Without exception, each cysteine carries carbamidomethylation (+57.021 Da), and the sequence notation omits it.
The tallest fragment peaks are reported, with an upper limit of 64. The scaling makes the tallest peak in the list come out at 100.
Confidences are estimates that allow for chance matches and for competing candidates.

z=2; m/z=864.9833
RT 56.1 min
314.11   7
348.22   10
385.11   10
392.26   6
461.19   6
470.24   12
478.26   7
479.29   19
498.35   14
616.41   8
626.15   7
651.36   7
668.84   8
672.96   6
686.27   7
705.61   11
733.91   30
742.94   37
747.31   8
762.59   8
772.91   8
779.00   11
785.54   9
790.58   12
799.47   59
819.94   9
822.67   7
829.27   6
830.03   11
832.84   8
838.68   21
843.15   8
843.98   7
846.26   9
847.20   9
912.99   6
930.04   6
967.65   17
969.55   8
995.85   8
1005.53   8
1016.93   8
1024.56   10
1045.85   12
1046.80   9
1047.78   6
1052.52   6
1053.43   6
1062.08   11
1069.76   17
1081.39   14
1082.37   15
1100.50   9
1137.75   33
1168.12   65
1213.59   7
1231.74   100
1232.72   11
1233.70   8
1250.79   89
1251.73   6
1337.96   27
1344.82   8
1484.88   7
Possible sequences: {"ALAELPSREGLLSM(+15.99)LL": "99%"}
Elemental formula: C76H133N19O24S | Calculated mass: 1727.9492 Da | Precursor mass error: +1.7 ppm | Bond coverage: 10 of 15 | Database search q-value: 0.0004 | Source protein: Large ribosomal subunit protein uL10 (rplJ, P42923) | Order not fixed by the main ion series: A1-E4, P6-R8
Peaks accounted for: y3 = 392.26, y4 = 479.29, b5 = 498.35, y11++ = 616.41, y12++ = 672.96, y6 = 705.61, b14++ = 742.94, y7 = 762.59, b15++ = 799.47, b8 = 838.68, b9 = 967.65, b10 = 1024.56, b11 = 1137.75, y11 = 1231.74, y11 iso1 = 1232.72, b12 = 1250.79, b12 iso1 = 1251.73, b13 = 1337.96, y12 = 1344.82, b14 = 1484.88

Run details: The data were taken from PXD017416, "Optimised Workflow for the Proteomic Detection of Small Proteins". In terms of species, the sample is from Bacillus subtilis subsp. subtilis str. 168. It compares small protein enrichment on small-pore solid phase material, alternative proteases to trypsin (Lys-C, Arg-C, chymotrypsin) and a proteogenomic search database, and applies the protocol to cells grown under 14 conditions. Sample details: strain: 168 trp+; material: cells (intracellular proteins); extract: Lys-C digest; method: LTQ Orbitrap Elite, CID. Proteolysis: trypsin. The experiment used CID for fragmentation. Fragments were measured at unit resolution, so match them within 0.5 m/z.